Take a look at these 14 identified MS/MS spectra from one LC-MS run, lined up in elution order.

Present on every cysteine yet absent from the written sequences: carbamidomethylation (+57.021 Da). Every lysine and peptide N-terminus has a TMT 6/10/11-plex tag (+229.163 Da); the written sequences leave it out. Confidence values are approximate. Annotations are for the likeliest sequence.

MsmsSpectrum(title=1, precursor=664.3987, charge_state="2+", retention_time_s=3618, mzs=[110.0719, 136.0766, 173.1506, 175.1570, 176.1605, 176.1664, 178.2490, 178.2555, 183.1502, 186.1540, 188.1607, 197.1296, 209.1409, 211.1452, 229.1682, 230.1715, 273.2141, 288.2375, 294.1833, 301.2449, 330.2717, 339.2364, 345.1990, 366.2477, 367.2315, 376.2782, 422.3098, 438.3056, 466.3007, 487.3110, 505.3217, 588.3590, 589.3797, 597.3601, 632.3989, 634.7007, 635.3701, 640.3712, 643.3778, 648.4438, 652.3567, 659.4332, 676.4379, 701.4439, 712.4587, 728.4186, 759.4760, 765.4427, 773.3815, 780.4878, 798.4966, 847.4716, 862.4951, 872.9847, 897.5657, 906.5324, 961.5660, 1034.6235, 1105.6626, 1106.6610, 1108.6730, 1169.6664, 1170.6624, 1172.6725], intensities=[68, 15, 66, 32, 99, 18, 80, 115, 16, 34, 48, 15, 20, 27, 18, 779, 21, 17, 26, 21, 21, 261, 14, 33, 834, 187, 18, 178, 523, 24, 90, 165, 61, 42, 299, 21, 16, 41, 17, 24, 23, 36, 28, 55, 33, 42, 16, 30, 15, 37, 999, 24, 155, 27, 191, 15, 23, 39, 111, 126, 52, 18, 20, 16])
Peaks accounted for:
ion	m/z
Imm-H	110.0719
cleaved tag	230.1715
a1	339.2364
b1	367.2315
y1	376.2782
a2	438.3056
b2	466.3007
y2-H2O	487.3110
y2	505.3217
y3-CH4SO	588.3590
parent-CH4SO++	632.3989
a4	648.4438
y3	652.3567
b4	676.4379
y4-CH4SO	701.4439
b5-CH4SO	759.4760
y4	765.4427
y5-CH4SO	798.4966
y5	862.4951
y6-CH4SO	897.5657
y6	961.5660
Candidates:
1. HVPLM[Oxidation]EK [very strong, 99%]

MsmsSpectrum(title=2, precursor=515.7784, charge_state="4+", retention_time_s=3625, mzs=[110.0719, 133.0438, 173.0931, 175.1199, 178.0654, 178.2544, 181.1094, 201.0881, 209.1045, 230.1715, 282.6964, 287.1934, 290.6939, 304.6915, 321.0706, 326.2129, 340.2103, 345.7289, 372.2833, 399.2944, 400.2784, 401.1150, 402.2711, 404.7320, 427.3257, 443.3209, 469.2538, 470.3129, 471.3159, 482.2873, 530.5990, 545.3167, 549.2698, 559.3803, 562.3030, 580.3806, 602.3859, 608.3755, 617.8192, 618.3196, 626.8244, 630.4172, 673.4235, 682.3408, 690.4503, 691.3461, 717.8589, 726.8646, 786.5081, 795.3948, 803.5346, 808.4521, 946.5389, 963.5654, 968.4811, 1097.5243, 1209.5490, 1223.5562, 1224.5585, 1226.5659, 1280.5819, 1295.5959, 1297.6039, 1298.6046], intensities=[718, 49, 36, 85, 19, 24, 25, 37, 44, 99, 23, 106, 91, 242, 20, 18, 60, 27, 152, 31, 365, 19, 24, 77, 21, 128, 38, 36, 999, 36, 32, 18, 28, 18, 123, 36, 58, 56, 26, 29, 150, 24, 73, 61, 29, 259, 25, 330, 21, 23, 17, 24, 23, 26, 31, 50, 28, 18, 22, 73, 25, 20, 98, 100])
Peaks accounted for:
ion	m/z
Imm-H	110.0719
Imm-C(cam)	133.0438
internal AE-CO	173.0931
y1	175.1199
internal AH-CO	181.1094
internal AE	201.0881
internal AH	209.1045
cleaved tag	230.1715
b1	287.1934
b4++	304.6915
internal CC	321.0706
b5++	340.2103
y4++	345.7289
a2	372.2833
b2	400.2784
y5++	402.2711
b6++	404.7320
a3	443.3209
b7++	469.2538
b3	471.3159
y6++	482.2873
y11+++	530.5990
b8++	549.2698
y7++	562.3030
a4	580.3806
y3-NH3	602.3859
b4	608.3755
y8-H2O++	617.8192
y8-H2O++ 13C	618.3196
y8++	626.8244
y4-NH3	673.4235
y9-H2O++	682.3408
y4	690.4503
y9++	691.3461
y10-H2O++	717.8589
y10++	726.8646
y5-NH3	786.5081
y11++	795.3948
y5	803.5346
b6	808.4521
y6-NH3	946.5389
y6	963.5654
b8	1097.5243
Candidates:
1. GIAHAEECCLASKR [very strong, 99%]

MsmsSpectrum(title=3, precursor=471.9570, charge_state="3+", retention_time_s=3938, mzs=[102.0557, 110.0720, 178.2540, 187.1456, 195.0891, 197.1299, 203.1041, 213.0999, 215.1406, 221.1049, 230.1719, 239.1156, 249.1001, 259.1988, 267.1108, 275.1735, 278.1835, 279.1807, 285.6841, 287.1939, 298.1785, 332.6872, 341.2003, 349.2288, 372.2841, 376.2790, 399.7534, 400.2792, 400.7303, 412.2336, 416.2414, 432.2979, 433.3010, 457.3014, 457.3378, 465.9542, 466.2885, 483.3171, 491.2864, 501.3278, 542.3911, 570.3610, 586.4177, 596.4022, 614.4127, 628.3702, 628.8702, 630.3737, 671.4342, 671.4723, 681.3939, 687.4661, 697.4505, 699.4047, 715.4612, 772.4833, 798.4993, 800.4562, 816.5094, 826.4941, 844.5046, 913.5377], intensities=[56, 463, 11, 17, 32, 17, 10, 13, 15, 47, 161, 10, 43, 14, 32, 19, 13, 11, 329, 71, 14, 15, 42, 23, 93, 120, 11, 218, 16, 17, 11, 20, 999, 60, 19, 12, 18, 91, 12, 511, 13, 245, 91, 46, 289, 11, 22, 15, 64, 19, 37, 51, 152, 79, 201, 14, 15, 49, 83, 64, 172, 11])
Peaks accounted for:
ion	m/z
Imm-E	102.0557
Imm-H	110.0720
internal IT-CO	187.1456
internal HG	195.0891
internal IT-H2O	197.1299
internal IT	215.1406
cleaved tag	230.1719
internal EH-CO	239.1156
internal EH-H2O	249.1001
a1	259.1988
internal EH	267.1108
y3++	285.6841
b1	287.1939
y4-H2O++	341.2003
a2	372.2841
y1	376.2790
b2	400.2792
y5++	400.7303
y2	433.3010
parent-H2O+++	465.9542
parent-H2O+++ 13C	466.2885
b3-H2O	483.3171
b7++	491.2864
b3	501.3278
y3	570.3610
a4	586.4177
b4-H2O	596.4022
b4	614.4127
y4-H2O	681.3939
a5	687.4661
b5-H2O	697.4505
y4	699.4047
b5	715.4612
y5	800.4562
a6	816.5094
b6-H2O	826.4941
b6	844.5046
y6	913.5377
Candidates:
1. GITLTEHGK [very strong, 99%]

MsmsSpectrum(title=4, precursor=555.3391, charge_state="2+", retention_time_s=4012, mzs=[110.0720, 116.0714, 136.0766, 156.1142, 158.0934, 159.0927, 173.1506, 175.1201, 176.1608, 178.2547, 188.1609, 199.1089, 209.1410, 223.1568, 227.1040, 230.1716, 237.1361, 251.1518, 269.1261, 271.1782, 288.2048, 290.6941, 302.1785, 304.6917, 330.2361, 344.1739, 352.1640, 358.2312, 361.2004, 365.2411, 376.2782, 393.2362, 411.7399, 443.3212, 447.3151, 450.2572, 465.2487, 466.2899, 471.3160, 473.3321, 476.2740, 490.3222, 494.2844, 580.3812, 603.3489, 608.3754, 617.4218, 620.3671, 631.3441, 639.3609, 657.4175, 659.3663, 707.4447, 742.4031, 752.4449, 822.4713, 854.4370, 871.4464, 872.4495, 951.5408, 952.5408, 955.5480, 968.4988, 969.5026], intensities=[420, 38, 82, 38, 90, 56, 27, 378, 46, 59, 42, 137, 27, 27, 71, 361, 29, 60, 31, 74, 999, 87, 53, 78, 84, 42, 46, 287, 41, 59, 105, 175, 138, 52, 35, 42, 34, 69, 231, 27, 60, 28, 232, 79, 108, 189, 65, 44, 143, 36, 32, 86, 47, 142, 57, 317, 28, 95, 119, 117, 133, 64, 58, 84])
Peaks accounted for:
ion	m/z
Imm-H	110.0720
y1-NH3	158.0934
y1	175.1201
internal HV-CO	209.1410
internal LH-CO	223.1568
cleaved tag	230.1716
internal HV	237.1361
internal LH	251.1518
y2-NH3	271.1782
y2	288.2048
a1	330.2361
internal HVD	352.1640
b1	358.2312
b5++	411.7399
a2	443.3212
internal LHVD	465.2487
b2	471.3160
a3	580.3812
b3	608.3754
y5	639.3609
b4	707.4447
y6	752.4449
b5	822.4713
Candidates:
1. QLHVDLR [very strong, 99%]

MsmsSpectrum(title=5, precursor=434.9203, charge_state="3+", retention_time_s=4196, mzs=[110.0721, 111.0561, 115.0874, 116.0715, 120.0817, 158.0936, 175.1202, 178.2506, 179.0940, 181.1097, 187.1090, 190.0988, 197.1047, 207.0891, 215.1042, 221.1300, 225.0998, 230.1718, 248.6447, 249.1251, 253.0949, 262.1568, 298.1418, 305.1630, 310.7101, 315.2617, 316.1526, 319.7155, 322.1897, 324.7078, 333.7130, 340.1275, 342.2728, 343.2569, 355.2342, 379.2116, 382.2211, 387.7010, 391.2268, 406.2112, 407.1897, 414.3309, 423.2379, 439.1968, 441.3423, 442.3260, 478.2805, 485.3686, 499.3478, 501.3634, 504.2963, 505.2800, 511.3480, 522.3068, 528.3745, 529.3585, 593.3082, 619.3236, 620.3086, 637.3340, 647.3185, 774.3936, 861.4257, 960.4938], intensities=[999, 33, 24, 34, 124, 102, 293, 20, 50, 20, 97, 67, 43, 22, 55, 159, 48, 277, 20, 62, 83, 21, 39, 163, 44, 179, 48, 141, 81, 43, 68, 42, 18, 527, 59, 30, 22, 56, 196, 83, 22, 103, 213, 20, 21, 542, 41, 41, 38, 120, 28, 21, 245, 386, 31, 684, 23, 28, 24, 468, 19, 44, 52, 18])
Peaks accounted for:
ion	m/z
Imm-H	110.0721
Imm-F	120.0817
y1-NH3	158.0936
y1	175.1202
internal VS	187.1090
internal SH-CO	197.1047
internal SH-H2O	207.0891
internal DV	215.1042
internal TF-CO	221.1300
internal SH	225.0998
cleaved tag	230.1718
internal TF	249.1251
internal HD	253.0949
internal DVT-H2O	298.1418
y2-NH3	305.1630
a1	315.2617
internal DVT	316.1526
y2	322.1897
b4-H2O++	324.7078
b4++	333.7130
internal SHD	340.1275
b1	343.2569
b5-H2O++	382.2211
y6++	387.7010
b5++	391.2268
y3-NH3	406.2112
a2	414.3309
y3	423.2379
internal VSHD	439.1968
b2	442.3260
a3	501.3634
y4-H2O	504.2963
y4-NH3	505.2800
b3-H2O	511.3480
y4	522.3068
b3	529.3585
y5-H2O	619.3236
y5-NH3	620.3086
y5	637.3340
y6	774.3936
y7	861.4257
y8	960.4938
Candidates:
1. LVSHDVTFR [very strong, 99%]

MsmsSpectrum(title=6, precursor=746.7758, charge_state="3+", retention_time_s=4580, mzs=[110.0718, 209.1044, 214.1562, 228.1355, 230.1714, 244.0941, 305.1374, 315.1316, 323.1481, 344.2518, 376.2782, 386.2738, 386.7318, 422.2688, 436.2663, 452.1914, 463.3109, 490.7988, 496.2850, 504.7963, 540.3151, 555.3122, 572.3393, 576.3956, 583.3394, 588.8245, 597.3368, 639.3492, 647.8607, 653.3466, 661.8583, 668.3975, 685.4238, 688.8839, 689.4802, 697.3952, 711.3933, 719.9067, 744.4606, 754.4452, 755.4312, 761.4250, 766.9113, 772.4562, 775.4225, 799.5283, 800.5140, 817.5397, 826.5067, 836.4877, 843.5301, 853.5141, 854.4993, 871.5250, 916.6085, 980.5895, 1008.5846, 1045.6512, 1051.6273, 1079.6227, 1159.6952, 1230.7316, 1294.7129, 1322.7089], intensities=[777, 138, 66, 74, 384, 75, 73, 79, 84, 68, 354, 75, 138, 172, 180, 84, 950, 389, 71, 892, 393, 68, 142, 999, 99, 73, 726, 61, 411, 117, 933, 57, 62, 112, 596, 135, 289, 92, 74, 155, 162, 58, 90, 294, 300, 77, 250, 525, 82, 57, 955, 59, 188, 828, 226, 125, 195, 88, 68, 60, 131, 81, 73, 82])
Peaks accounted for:
ion	m/z
Imm-H	110.0718
internal HA	209.1044
internal VQ	228.1355
cleaved tag	230.1714
internal NE	244.0941
internal ANE	315.1316
internal HAN	323.1481
y1	376.2782
b1	386.2738
b5++	386.7318
b6++	436.2663
internal HANE	452.1914
y2	463.3109
b7-NH3++	496.2850
b7++	504.7963
b8++	540.3151
b3-NH3	555.3122
b3	572.3393
y3	576.3956
b9-NH3++	588.8245
b9++	597.3368
b10-NH3++	653.3466
b10++	661.8583
b4-NH3	668.3975
b4	685.4238
y4	689.4802
b11++	711.3933
a5	744.4606
b5-H2O	754.4452
b5-NH3	755.4312
b12-NH3++	766.9113
b5	772.4562
b12++	775.4225
y5-H2O	799.5283
y5-NH3	800.5140
y5	817.5397
a6	843.5301
b6-H2O	853.5141
b6-NH3	854.4993
b6	871.5250
y6	916.6085
a7	980.5895
b7	1008.5846
y7	1045.6512
a8	1051.6273
b8	1079.6227
y8	1159.6952
y9	1230.7316
a10	1294.7129
b10	1322.7089
Candidates:
1. RGEISVHANEVQILSK [very strong, 99%]

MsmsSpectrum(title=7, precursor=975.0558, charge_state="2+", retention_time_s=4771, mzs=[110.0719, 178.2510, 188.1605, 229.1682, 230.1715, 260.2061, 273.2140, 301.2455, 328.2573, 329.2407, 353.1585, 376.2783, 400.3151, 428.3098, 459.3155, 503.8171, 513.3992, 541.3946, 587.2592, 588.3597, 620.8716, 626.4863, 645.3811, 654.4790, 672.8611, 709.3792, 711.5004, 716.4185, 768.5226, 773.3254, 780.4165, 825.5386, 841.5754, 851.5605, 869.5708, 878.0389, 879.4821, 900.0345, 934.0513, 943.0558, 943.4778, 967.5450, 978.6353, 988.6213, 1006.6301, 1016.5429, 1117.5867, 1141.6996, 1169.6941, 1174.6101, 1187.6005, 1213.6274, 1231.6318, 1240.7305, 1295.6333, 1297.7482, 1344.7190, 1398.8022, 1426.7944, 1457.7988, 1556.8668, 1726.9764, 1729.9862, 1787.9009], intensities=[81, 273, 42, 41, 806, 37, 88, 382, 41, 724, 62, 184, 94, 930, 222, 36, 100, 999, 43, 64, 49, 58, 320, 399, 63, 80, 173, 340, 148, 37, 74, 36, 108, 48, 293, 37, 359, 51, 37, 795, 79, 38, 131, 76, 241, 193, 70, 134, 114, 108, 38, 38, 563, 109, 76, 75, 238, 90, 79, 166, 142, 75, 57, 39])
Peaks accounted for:
ion	m/z
Imm-H	110.0719
cleaved tag	230.1715
a1	301.2455
b1	329.2407
internal GGTH	353.1585
y1	376.2783
a2	400.3151
b2	428.3098
y2-CH4SO	459.3155
b8++	503.8171
a3	513.3992
b3	541.3946
y3-CH4SO	588.3597
b10++	620.8716
a4	626.4863
y4-CH4SO	645.3811
b4	654.4790
y4	709.3792
b5	711.5004
y5-CH4SO	716.4185
b6	768.5226
y5	780.4165
a7	841.5754
b7-H2O	851.5605
b7	869.5708
y6-CH4SO	879.4821
parent-CH4SO++	943.0558
y6	943.4778
a8	978.6353
b8-H2O	988.6213
b8	1006.6301
y7-CH4SO	1016.5429
y8-CH4SO	1117.5867
a9	1141.6996
b9	1169.6941
y9-CH4SO	1174.6101
y10-CH4SO	1231.6318
b10	1240.7305
y10	1295.6333
b11	1297.7482
y11-CH4SO	1344.7190
a12	1398.8022
b12	1426.7944
y12-CH4SO	1457.7988
y13-CH4SO	1556.8668
Candidates:
1. VVLIGGTHYAGEM[Oxidation]K [very strong, 99%]

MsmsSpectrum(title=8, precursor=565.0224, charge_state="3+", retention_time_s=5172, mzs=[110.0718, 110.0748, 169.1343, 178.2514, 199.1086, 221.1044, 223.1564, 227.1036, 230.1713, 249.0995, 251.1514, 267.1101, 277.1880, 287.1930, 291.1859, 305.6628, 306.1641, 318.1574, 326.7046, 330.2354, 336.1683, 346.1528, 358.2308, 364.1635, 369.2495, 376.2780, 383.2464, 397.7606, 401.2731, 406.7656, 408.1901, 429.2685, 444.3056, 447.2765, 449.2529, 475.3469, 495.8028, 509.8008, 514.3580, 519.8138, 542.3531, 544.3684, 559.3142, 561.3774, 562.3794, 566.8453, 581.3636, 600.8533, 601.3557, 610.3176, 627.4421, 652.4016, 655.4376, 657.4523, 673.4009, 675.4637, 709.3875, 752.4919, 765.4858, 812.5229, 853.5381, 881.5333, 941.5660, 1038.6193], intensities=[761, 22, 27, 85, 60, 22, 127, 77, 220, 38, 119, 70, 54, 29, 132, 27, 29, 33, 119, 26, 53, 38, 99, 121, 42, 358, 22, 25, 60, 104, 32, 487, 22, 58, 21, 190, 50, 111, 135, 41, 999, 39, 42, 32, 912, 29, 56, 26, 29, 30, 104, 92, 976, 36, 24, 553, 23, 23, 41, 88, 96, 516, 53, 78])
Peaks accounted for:
ion	m/z
Imm-H	110.0718
internal PE-CO	199.1086
internal HL-CO	223.1564
internal PE	227.1036
cleaved tag	230.1713
internal EH-H2O	249.0995
internal HL	251.1514
internal EH	267.1101
b1	287.1930
a2	330.2354
internal PEH-H2O	346.1528
b2	358.2308
internal PEH	364.1635
internal AALL	369.2495
y1	376.2780
y5-H2O++	397.7606
a3	401.2731
y5++	406.7656
b3	429.2685
y2	475.3469
b8++	509.8008
a4	514.3580
y7++	519.8138
b4	542.3531
y3-H2O	544.3684
y3	562.3794
b10-H2O++	600.8533
b10-H2O++ 13C	601.3557
a5	627.4421
b5	655.4376
y4-H2O	657.4523
y4	675.4637
b6	752.4919
y5	812.5229
a7	853.5381
b7	881.5333
y6	941.5660
y7	1038.6193
Candidates:
1. GAALLPEHLSVK [very strong, 99%]

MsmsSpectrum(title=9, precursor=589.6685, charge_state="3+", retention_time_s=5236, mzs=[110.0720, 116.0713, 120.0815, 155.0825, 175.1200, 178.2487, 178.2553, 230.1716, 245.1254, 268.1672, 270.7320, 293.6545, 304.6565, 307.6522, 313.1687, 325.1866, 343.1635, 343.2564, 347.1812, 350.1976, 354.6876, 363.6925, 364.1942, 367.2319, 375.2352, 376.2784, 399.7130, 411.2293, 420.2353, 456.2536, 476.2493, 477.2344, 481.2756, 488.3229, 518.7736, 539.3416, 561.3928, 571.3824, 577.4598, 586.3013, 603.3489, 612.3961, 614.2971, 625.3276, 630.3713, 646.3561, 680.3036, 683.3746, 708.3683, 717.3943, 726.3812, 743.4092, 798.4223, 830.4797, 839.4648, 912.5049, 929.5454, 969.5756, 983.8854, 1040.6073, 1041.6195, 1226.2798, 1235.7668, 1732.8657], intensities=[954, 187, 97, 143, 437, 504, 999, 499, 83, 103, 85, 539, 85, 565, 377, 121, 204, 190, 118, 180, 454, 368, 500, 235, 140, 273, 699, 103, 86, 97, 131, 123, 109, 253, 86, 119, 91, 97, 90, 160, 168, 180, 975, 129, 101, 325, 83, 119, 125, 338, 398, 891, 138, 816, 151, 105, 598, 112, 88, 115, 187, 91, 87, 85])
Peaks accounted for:
ion	m/z
Imm-H	110.0720
internal PG	155.0825
y1	175.1200
cleaved tag	230.1716
internal LPG	268.1672
b3++	307.6522
y7-NH3++	363.6925
b4++	364.1942
b5++	399.7130
y8-NH3++	420.2353
b6++	456.2536
y4	476.2493
b2	477.2344
a3	586.3013
b3	614.2971
y6	646.3561
y7-NH3	726.3812
y7	743.4092
b5	798.4223
y8-NH3	839.4648
y9	969.5756
y10	1040.6073
Candidates:
1. CSHIALLPGLTAER [very strong, 99%]

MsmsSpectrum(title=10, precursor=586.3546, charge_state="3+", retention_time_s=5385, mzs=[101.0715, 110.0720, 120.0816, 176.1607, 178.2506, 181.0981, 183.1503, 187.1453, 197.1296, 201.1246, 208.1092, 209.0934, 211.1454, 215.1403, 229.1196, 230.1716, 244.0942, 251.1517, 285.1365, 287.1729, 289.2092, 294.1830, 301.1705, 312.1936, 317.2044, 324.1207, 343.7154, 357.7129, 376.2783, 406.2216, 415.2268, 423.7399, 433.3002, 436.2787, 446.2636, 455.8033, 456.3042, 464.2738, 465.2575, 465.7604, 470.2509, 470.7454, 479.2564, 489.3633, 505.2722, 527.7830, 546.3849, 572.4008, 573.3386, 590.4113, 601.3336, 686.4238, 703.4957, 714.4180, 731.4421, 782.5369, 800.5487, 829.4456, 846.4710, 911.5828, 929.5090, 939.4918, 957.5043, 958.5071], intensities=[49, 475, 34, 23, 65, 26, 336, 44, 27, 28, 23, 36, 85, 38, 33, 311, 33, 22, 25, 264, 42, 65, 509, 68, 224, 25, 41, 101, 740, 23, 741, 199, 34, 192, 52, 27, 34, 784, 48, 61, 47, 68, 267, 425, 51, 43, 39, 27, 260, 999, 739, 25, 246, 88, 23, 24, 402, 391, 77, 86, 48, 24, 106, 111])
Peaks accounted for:
ion	m/z
Imm-Q	101.0715
Imm-H	110.0720
Imm-F	120.0816
internal PI-CO	183.1503
internal IT-CO	187.1453
internal IT-H2O	197.1296
internal LD-CO	201.1246
internal PI	211.1454
internal IT	215.1403
internal LD	229.1196
cleaved tag	230.1716
internal DQ	244.0942
internal HL	251.1517
internal FH	285.1365
a1	289.2092
internal PIT-H2O	294.1830
b3++	301.1705
internal PIT	312.1936
b1	317.2044
b4++	357.7129
y1	376.2783
b5-H2O++	406.2216
b5++	415.2268
a2	436.2787
b2-H2O	446.2636
y6-H2O++	455.8033
b2	464.2738
b6-H2O++	470.2509
b6-NH3++	470.7454
b6++	479.2564
y2	489.3633
b7++	527.7830
y3-H2O	572.4008
a3	573.3386
y3	590.4113
b3	601.3336
a4	686.4238
y4	703.4957
b4	714.4180
y5-H2O	782.5369
y5	800.5487
b5	829.4456
y6-NH3	911.5828
a6	929.5090
b6-H2O	939.4918
b6	957.5043
b6 13C	958.5071
Candidates:
1. SFHLDQPITIK [very strong, 99%]

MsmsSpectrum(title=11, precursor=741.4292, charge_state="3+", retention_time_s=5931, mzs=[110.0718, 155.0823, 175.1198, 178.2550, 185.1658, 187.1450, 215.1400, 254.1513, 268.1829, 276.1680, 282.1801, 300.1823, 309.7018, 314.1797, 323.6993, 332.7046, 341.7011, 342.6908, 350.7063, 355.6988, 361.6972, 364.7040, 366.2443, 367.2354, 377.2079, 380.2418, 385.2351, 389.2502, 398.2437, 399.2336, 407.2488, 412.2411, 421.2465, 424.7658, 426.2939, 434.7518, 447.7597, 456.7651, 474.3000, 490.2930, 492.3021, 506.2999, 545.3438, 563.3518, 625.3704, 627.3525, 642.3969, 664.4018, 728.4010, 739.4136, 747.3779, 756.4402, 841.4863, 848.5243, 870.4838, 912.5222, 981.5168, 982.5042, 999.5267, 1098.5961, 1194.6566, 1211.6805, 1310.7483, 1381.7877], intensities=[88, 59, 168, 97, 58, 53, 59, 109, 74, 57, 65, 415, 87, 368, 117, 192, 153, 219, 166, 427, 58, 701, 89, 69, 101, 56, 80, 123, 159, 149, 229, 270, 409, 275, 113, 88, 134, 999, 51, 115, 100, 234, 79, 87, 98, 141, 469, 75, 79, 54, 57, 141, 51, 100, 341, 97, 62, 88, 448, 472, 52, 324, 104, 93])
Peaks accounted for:
ion	m/z
Imm-H	110.0718
internal PG	155.0823
y1	175.1198
internal TL-CO	187.1450
internal TL	215.1400
internal PGV	254.1513
y2	276.1680
b3++	314.1797
b4-H2O++	355.6988
b4++	364.7040
internal PGVL	367.2354
b1	377.2079
y3	389.2502
b5-H2O++	412.2411
b5++	421.2465
b2-CH4SO	426.2939
b6-H2O++	447.7597
b6++	456.7651
b2	490.2930
b7++	506.2999
y5	545.3438
b3-CH4SO	563.3518
y6-NH3	625.3704
b3	627.3525
y6	642.3969
b4-CH4SO	664.4018
b4	728.4010
y7-NH3	739.4136
y7	756.4402
b5	841.4863
b6-CH4SO	848.5243
y8	870.4838
b6	912.5222
y9-H2O	981.5168
y9-NH3	982.5042
y9	999.5267
y10	1098.5961
y11-NH3	1194.6566
y11	1211.6805
y12	1310.7483
y13	1381.7877
Candidates:
1. M[Oxidation]LHTLAVLVENNPGVLTR [very strong, 99%]

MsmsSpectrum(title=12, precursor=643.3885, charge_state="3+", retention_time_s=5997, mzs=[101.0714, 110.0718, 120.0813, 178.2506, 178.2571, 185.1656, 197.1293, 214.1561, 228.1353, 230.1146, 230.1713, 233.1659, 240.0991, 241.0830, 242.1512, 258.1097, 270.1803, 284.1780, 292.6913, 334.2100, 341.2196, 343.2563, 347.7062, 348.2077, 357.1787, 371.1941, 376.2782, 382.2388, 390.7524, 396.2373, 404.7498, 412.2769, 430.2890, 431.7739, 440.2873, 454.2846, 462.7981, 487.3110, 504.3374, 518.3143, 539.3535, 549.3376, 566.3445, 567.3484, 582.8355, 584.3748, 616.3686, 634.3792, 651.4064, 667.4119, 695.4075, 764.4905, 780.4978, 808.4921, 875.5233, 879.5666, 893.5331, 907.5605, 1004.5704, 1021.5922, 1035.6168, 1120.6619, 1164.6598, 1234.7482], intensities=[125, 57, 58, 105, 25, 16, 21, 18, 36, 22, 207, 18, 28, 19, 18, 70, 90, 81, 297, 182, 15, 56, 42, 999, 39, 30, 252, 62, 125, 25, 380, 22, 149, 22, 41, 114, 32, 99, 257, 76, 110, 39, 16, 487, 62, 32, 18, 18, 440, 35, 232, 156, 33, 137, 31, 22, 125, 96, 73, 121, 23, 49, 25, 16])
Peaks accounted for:
ion	m/z
Imm-Q	101.0714
Imm-H	110.0718
Imm-F	120.0813
internal QL-CO	214.1561
internal VQ	228.1353
internal QE-CO	230.1146
cleaved tag	230.1713
internal QE-H2O	240.0991
internal QL	242.1512
internal QE	258.1097
b3++	284.1780
internal QLV	341.2196
b1	343.2563
b4++	348.2077
internal VQE	357.1787
internal QEI	371.1941
y1	376.2782
b5-NH3++	396.2373
b5++	404.7498
b2-H2O	412.2769
b2	430.2890
b6++	454.2846
y2-NH3	487.3110
y2	504.3374
b7++	518.3143
a3	539.3535
b3-H2O	549.3376
b3	567.3484
b8++	582.8355
y3-NH3	634.3792
y3	651.4064
a4	667.4119
b4	695.4075
y4	764.4905
a5	780.4978
b5	808.4921
y5-H2O	875.5233
a6	879.5666
y5	893.5331
b6	907.5605
y6-NH3	1004.5704
y6	1021.5922
b7	1035.6168
y7	1120.6619
b8	1164.6598
Candidates:
1. LSHQLVQEIFQK [very strong, 99%]

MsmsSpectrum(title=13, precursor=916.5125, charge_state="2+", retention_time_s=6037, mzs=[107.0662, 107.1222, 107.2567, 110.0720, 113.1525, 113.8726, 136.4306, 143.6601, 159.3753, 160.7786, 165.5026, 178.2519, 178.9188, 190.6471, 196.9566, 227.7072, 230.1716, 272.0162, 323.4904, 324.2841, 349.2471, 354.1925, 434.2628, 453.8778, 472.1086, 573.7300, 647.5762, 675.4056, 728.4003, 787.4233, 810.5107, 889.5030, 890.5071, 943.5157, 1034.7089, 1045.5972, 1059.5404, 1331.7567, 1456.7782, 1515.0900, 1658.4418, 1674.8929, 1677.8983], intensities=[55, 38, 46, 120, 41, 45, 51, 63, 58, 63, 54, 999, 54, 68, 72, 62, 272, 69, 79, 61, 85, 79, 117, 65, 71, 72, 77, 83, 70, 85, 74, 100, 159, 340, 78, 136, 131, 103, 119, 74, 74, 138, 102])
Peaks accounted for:
ion	m/z
Imm-H	110.0720
cleaved tag	230.1716
a1	349.2471
b2	434.2628
b5	675.4056
y7	787.4233
b7	889.5030
y9	943.5157
b9	1045.5972
Candidates:
1. FGLGAVDGVHGFLGTR [strong, 90%]

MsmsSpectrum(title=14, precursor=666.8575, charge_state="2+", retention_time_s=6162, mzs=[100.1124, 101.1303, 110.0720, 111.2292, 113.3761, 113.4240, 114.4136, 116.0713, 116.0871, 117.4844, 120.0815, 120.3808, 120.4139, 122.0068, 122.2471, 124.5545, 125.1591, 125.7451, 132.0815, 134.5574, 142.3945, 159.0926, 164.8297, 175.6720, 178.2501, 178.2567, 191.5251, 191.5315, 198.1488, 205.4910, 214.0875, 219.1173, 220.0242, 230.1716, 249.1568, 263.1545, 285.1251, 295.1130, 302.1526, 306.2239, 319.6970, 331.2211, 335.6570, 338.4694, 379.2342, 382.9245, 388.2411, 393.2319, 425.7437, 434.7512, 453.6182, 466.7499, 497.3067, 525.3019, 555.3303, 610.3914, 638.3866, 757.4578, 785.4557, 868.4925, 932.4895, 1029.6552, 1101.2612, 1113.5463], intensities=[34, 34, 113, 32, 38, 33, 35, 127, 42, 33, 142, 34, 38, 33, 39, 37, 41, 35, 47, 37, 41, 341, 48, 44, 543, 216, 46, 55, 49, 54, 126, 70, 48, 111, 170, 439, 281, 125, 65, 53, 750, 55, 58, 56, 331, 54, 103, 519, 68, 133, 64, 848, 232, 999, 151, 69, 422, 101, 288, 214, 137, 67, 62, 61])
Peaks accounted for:
ion	m/z
Imm-H	110.0720
y1	116.0713
Imm-F	120.0815
Imm-W	159.0926
cleaved tag	230.1716
internal FM[Oxidation]	295.1130
y2	302.1526
b4++	319.6970
b1	331.2211
b2	388.2411
b5++	393.2319
b6++	466.7499
a3	497.3067
b3	525.3019
a4	610.3914
b4	638.3866
a5	757.4578
b5	785.4557
b6-CH4SO	868.4925
b6	932.4895
Candidates:
1. TGHLFM[Oxidation]VWP [very strong, 99%]

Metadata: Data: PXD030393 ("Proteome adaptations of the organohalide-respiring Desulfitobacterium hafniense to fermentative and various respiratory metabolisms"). The sample was taken from Desulfitobacterium hafniense DCB-2. Sample conditions: strain: DCB-2; material: cells; extract: OFF-Gel peptide fraction; fraction: 09. Proteins were digested with trypsin. For these measurements the instrument was Orbitrap Fusion Lumos and fragmentation was done by HCD.